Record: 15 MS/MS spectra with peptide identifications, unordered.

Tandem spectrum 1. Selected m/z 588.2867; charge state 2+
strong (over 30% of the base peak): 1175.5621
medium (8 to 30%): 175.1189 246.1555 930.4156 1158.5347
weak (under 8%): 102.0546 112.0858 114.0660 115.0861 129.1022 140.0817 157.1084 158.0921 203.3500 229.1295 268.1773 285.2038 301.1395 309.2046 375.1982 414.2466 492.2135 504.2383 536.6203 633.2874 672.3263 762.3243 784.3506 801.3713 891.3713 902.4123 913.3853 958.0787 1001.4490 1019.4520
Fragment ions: 175.1189 = y1+, 246.1555 = y2+, 375.1982 = y3+, 504.2383 = y4+, 633.2874 = y5+, 762.3243 = y6+, 891.3713 = y7+, 1019.4520 = y8+, 285.2038 = b2+, 414.2466 = b3+, 672.3263 = b5+, 801.3713 = b6+, 930.4156 = b7+, 1001.4490 = b8+, 157.1084 = y1-H2O+, 158.0921 = y1-NH3+, 229.1295 = y2-NH3+, 268.1773 = b2-NH3+, 784.3506 = b6-NH3+, 913.3853 = b7-NH3+, 1175.5621 = parent+, 102.0546 = immonium E, 112.0858 = immonium R-NH3
Likeliest peptide: RKEEEEEAR (prob. 99%)

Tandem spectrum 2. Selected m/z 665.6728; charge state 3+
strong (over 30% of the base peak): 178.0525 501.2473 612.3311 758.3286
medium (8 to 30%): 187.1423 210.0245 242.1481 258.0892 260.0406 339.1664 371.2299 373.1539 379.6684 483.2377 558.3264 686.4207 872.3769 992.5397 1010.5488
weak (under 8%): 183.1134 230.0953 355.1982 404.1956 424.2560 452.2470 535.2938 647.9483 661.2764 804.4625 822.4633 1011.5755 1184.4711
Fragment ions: 404.1956 = y3+, 501.2473 = y4+, 661.2764 = y5+, 758.3286 = y6+, 379.6684 = y6++, 872.3769 = y7+, 371.2299 = b3+, 612.3311 = b6+, 355.1982 = b7++, 822.4633 = b8+, 1010.5488 = b10+, 483.2377 = y4-H2O+, 804.4625 = b8-H2O+, 992.5397 = b10-H2O+, 230.0953 = int. PC[Carbamidomethyl]-CO, 258.0892 = int. PC[Carbamidomethyl], 339.1664 = int. PSGP, 452.2470 = int. PSGPI
Likeliest peptide: KLEPSGPISTINPC[Carbamidomethyl]PPC[Carbamidomethyl]K (prob. 99%)

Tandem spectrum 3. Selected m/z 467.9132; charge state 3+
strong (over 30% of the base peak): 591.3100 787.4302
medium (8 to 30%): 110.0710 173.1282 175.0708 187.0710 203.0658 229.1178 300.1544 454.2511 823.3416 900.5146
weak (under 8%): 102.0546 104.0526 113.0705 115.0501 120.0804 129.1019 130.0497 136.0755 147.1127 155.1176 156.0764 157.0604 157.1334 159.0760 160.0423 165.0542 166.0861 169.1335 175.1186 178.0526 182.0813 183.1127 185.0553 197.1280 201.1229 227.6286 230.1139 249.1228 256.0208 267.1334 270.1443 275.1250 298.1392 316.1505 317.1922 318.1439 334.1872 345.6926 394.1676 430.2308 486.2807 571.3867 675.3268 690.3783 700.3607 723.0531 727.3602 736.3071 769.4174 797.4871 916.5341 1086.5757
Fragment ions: 175.1186 = y1+, 317.1922 = y3+, 454.2511 = y4+, 227.6286 = y4++, 591.3100 = y5+, 690.3783 = y6+, 345.6926 = y6++, 787.4302 = y7+, 900.5146 = y8+, 486.2807 = y9++, 1086.5757 = y10+, 203.0658 = b2+, 316.1505 = b3+, 185.0553 = b2-H2O+, 298.1392 = b3-H2O+, 175.0708 = a2+, 159.0760 = int. DA-CO, 169.1335 = int. PV-CO, 173.1282 = int. SL-CO, 183.1127 = int. SL-H2O, 187.0710 = int. DA, 197.1280 = int. PV, 201.1229 = int. SL, 229.1178 = int. LD, 275.1250 = int. HH, 300.1544 = int. LDA, 334.1872 = int. PVH, 110.0710 = immonium H
Likeliest peptide: DSLDALPVHHAAR (prob. 99%)

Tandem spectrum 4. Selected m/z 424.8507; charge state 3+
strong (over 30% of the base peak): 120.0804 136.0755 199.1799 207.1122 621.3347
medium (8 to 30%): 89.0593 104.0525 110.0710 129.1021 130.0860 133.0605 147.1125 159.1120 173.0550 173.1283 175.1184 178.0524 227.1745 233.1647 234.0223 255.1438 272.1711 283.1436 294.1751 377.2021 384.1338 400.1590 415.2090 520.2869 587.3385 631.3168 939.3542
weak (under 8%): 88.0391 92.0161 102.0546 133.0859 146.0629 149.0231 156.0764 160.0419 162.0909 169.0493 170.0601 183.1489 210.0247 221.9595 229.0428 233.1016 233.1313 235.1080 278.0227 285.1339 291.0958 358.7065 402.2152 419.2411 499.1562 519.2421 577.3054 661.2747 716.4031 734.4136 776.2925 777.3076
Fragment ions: 147.1125 = y1+, 415.2090 = y3+, 661.2747 = y5+, 776.2925 = y6+, 939.3542 = y7+, 129.1021 = y1-H2O+, 130.0860 = y1-NH3+, 159.1120 = a2+, 384.1338 = int. MDH, 499.1562 = int. DMDH, 88.0391 = immonium D, 104.0525 = immonium M, 110.0710 = immonium H, 120.0804 = immonium F, 136.0755 = immonium Y
Likeliest peptide: VSFYDMDHMK (prob. 99%)

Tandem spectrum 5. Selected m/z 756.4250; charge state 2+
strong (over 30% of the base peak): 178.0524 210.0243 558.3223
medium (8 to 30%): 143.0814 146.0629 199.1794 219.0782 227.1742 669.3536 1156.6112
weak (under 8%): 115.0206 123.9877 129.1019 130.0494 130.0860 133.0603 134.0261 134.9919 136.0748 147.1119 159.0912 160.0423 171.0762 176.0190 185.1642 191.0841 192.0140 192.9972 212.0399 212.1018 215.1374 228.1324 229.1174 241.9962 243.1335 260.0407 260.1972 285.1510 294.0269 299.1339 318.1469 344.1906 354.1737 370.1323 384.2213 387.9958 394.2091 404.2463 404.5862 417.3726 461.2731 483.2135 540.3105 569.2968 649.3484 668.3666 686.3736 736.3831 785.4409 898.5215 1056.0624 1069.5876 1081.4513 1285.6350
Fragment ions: 147.1119 = y1+, 260.1972 = y2+, 404.2463 = y4+, 461.2731 = y5+, 558.3223 = y6+, 686.3736 = y7+, 785.4409 = y8+, 898.5215 = y9+, 1069.5876 = y12+, 1156.6112 = y13+, 227.1742 = b2+, 129.1019 = y1-H2O+, 130.0860 = y1-NH3+, 540.3105 = y6-H2O+, 668.3666 = y7-H2O+, 669.3536 = y7-NH3+, 384.2213 = y8-H2O++, 199.1794 = a2+, 212.1018 = int. PGG, 228.1324 = int. GGL, 285.1510 = int. GGGL, 299.1339 = int. PGGS
Likeliest peptide: LLESGGGLVQPGGSLK (prob. 99%)

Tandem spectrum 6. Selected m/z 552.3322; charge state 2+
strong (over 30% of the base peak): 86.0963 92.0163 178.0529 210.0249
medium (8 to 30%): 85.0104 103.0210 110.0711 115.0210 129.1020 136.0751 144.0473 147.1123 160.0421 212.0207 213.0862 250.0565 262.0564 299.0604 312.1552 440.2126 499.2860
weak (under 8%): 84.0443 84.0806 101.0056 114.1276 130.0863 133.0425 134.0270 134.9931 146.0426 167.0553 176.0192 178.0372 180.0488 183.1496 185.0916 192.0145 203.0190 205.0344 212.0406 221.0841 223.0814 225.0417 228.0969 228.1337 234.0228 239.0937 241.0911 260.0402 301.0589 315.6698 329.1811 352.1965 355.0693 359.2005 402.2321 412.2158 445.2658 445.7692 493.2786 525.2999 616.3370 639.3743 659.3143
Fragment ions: 147.1123 = y1+, 639.3743 = y5+, 445.2658 = y7++, 352.1965 = b3+, 129.1020 = y1-H2O+, 130.0863 = y1-NH3+, 84.0443 = immonium E-H2O, 84.0806 = immonium K-NH3, 86.0963 = immonium L/I, 110.0711 = immonium H, 445.7692 = y7++ isotope
Likeliest peptide: LTHLIEHLK (prob. 90%)

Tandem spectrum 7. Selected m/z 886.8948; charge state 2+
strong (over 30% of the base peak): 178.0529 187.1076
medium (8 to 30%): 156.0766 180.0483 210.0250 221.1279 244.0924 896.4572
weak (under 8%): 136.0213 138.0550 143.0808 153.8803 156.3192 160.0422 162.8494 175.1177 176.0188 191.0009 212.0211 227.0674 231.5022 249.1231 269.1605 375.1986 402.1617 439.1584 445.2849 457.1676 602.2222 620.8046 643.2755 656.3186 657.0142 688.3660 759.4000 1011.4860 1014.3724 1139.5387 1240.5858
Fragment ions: 175.1177 = y1+, 375.1986 = y3+, 688.3660 = y6+, 759.4000 = y7+, 896.4572 = y8+, 1011.4860 = y9+, 1139.5387 = y10+, 1240.5858 = y11+, 620.8046 = y11++, 656.3186 = y12++
Likeliest peptide: SMQDATQDHAALEAER (prob. 90%)

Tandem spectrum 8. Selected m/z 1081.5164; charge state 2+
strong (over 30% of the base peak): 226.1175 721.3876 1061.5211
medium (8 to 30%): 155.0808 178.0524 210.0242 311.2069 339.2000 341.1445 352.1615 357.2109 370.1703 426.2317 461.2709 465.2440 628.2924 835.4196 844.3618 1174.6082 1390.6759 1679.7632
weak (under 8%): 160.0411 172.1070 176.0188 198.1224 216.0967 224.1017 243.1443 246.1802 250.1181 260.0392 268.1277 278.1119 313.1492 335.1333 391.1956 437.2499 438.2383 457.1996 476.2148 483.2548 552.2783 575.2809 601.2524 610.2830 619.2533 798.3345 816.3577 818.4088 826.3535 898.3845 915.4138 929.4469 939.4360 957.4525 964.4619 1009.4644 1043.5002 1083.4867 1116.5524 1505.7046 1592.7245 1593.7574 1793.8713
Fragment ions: 246.1802 = y2+, 461.2709 = y4+, 721.3876 = y6+, 835.4196 = y7+, 964.4619 = y8+, 1061.5211 = y9+, 1174.6082 = y10+, 1390.6759 = y12+, 1505.7046 = y13+, 1592.7245 = y14+, 1679.7632 = y15+, 370.1703 = b5+, 483.2548 = b6+, 357.2109 = y3-NH3+, 818.4088 = y7-NH3+, 1043.5002 = y9-H2O+, 224.1017 = b3-H2O+, 352.1615 = b5-H2O+, 465.2440 = b6-H2O+, 552.2783 = b7-H2O+, 1083.4867 = b12-H2O+, 155.0808 = int. PG, 216.0967 = int. SQ, 226.1175 = int. PGA, 313.1492 = int. SPGA, 339.2000 = int. PGAL, 341.1445 = int. PEN, 426.2317 = int. PGALS, 476.2148 = int. PYSQ, 575.2809 = int. PYSQV
Likeliest peptide: GSPGALSSDSELPENPYSQVK (prob. 98%)

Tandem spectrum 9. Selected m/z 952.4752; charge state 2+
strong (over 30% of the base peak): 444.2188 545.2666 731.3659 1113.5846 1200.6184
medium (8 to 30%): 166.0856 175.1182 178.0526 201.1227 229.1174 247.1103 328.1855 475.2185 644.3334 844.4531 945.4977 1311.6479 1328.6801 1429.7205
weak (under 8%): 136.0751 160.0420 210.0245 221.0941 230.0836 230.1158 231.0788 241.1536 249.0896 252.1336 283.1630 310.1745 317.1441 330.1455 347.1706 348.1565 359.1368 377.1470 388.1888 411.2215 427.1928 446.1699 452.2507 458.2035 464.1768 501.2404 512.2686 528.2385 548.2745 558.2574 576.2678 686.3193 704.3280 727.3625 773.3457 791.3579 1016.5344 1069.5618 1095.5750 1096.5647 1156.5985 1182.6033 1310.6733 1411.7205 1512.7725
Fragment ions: 175.1182 = y1+, 444.2188 = y4+, 545.2666 = y5+, 644.3334 = y6+, 731.3659 = y7+, 844.4531 = y8+, 945.4977 = y9+, 1016.5344 = y10+, 1113.5846 = y11+, 1200.6184 = y12+, 1328.6801 = y13+, 1429.7205 = y14+, 229.1174 = b2+, 328.1855 = b3+, 475.2185 = b4+, 576.2678 = b5+, 704.3280 = b6+, 791.3579 = b7+, 427.1928 = y4-NH3+, 528.2385 = y5-NH3+, 1095.5750 = y11-H2O+, 1096.5647 = y11-NH3+, 1182.6033 = y12-H2O+, 1310.6733 = y13-H2O+, 1311.6479 = y13-NH3+, 1411.7205 = y14-H2O+, 310.1745 = b3-H2O+, 411.2215 = b4-CH4SO+, 512.2686 = b5-CH4SO+, 558.2574 = b5-H2O+, 686.3193 = b6-H2O+, 727.3625 = b7-CH4SO+, 773.3457 = b7-H2O+, 201.1227 = a2+, 548.2745 = a5+, 221.0941 = int. M[Oxidation]T-CO, 231.0788 = int. M[Oxidation]T-H2O, 247.1103 = int. VM[Oxidation], 249.0896 = int. M[Oxidation]T, 317.1441 = int. TQS, 330.1455 = int. VM[Oxidation]T-H2O, 348.1565 = int. VM[Oxidation]T, 359.1368 = int. M[Oxidation]TQ-H2O, 377.1470 = int. M[Oxidation]TQ, 464.1768 = int. M[Oxidation]TQS
Likeliest peptide: DIVM[Oxidation]TQSPATLSVTPGDR (prob. 99%)

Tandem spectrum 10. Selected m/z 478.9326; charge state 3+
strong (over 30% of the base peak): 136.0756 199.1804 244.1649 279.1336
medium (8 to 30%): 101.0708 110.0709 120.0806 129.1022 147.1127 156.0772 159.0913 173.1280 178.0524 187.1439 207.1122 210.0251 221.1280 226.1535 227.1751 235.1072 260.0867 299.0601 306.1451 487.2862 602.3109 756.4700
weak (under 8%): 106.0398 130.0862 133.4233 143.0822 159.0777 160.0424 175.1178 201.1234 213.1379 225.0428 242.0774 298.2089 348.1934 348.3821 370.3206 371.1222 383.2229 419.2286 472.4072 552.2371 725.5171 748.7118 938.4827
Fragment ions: 147.1127 = y1+, 244.1649 = y2+, 487.2862 = y5+, 602.3109 = y6+, 227.1751 = b2+, 129.1022 = y1-H2O+, 130.0862 = y1-NH3+, 226.1535 = y2-H2O+, 199.1804 = a2+, 242.0774 = int. DSG-H2O, 260.0867 = int. DSG, 306.1451 = int. YAA, 348.1934 = int. IYA, 419.2286 = int. IYAA, 136.0756 = immonium Y
Likeliest peptide: LIYAASTLDSGVPK (prob. 90%)

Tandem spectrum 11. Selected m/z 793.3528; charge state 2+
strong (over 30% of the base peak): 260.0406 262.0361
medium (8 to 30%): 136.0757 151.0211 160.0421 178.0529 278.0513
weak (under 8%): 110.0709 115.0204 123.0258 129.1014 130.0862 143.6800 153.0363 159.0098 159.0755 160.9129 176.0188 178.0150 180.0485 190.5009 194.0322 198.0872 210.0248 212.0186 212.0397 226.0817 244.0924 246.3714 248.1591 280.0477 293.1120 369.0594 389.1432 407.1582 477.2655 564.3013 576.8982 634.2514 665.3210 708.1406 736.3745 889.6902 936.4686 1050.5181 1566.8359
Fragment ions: 248.1591 = y2+, 477.2655 = y4+, 564.3013 = y5+, 736.3745 = y7+, 936.4686 = y9+, 1050.5181 = y10+, 244.0924 = b2+, 407.1582 = b3+, 129.1014 = y1-H2O+, 130.0862 = y1-NH3+, 226.0817 = b2-H2O+, 389.1432 = b3-H2O+, 136.0757 = immonium Y
Likeliest peptide: QDYENAETASTQTK (prob. 90%)

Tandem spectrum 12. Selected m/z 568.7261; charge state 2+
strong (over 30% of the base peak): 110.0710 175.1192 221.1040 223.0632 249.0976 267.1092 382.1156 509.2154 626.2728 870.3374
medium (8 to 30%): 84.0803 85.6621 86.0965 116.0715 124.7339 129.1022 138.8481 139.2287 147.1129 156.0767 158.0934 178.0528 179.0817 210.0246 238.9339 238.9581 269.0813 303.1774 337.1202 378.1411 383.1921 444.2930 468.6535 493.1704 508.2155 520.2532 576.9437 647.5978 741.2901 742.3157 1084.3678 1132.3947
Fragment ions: 175.1192 = y1+, 303.1774 = y3+, 626.2728 = y5+, 870.3374 = y7+, 267.1092 = b2+, 158.0934 = y1-NH3+, 249.0976 = b2-H2O+, 378.1411 = b3-H2O+, 493.1704 = b4-H2O+, 110.0710 = immonium H
Likeliest peptide: EHEDYC[Carbamidomethyl]GAR (prob. 99%)

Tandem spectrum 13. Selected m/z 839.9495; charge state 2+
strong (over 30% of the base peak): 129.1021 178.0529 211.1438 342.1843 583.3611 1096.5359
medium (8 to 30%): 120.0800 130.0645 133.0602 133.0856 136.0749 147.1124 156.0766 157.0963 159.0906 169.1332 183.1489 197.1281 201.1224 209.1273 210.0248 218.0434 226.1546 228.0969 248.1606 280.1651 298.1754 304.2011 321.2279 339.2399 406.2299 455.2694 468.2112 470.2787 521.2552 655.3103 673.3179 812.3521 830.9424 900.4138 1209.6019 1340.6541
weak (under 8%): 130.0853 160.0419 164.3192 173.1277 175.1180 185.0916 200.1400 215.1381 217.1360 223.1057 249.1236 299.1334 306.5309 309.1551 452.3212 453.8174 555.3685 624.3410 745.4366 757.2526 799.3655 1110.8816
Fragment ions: 147.1124 = y1+, 248.1606 = y2+, 406.2299 = y4+, 521.2552 = y5+, 799.3655 = y7+, 900.4138 = y8+, 1096.5359 = y10+, 1209.6019 = y11+, 1340.6541 = y12+, 226.1546 = b2+, 339.2399 = b3+, 470.2787 = b4+, 583.3611 = b5+, 129.1021 = y1-H2O+, 130.0853 = y1-NH3+, 209.1273 = b2-NH3+, 321.2279 = b3-H2O+, 555.3685 = a5+, 830.9424 = parent-H2O++, 169.1332 = int. PV-CO, 173.1277 = int. VT-CO, 183.1489 = int. PI-CO, 197.1281 = int. PV, 201.1224 = int. VT, 211.1438 = int. PI, 249.1236 = int. TF, 280.1651 = int. PVT-H2O, 298.1754 = int. PVT, 342.1843 = int. PIM, 455.2694 = int. PIML, 120.0800 = immonium F
Likeliest peptide: KPIMLPVTFMDGTTK (prob. 99%)

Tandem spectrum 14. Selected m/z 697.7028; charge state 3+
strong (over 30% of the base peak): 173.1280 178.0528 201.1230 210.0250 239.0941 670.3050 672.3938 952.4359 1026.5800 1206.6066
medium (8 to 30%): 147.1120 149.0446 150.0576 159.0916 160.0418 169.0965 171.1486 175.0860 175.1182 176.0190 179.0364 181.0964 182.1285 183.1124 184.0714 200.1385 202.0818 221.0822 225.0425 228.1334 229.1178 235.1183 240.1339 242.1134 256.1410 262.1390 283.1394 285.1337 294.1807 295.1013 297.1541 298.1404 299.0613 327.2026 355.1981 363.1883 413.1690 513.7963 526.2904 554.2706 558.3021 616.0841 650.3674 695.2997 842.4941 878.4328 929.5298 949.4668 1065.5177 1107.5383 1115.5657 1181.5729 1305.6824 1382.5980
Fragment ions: 147.1120 = y1+, 262.1390 = y2+, 672.3938 = y6+, 842.4941 = y8+, 929.5298 = y9+, 1026.5800 = y10+, 513.7963 = y10++, 355.1981 = b3+, 670.3050 = b6+, 952.4359 = b9+, 1065.5177 = b10+, 240.1339 = b2-H2O+, 169.0965 = b3-H2O++, 327.2026 = a3+, 242.1134 = int. PSG, 283.1394 = int. PGQ, 298.1404 = int. EPA, 413.1690 = int. PAED, 526.2904 = int. PTLVD
Likeliest peptide: KEPAEDPGQLPSGLPTLVDK (prob. 90%)

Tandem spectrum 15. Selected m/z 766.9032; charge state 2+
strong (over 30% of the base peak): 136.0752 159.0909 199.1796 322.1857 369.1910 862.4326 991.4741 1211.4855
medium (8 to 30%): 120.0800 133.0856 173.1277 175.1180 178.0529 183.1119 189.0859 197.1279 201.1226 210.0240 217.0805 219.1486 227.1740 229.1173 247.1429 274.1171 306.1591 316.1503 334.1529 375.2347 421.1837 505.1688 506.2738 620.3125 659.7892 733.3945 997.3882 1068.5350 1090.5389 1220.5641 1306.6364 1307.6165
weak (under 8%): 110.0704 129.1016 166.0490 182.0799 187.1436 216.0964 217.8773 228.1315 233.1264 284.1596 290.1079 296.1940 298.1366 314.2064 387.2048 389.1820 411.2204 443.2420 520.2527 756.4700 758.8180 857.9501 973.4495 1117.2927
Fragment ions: 175.1180 = y1+, 375.2347 = y3+, 506.2738 = y4+, 620.3125 = y5+, 733.3945 = y6+, 862.4326 = y7+, 991.4741 = y8+, 1090.5389 = y9+, 1306.6364 = y11+, 227.1740 = b2+, 314.2064 = b3+, 443.2420 = b4+, 296.1940 = b3-H2O+, 199.1796 = a2+, 298.1366 = int. SEV-H2O, 316.1503 = int. SEV
Likeliest peptide: LLSEVEELNMSLR (prob. 99%)

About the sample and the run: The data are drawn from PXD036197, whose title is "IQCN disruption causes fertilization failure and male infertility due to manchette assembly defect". This one is from Mus musculus. Enzyme used for proteolysis: trypsin. What were the spectra measured on? Q Exactive HF. Peaks come from MaxQuant's processed lists, in which most multiply charged fragments are given as 1+.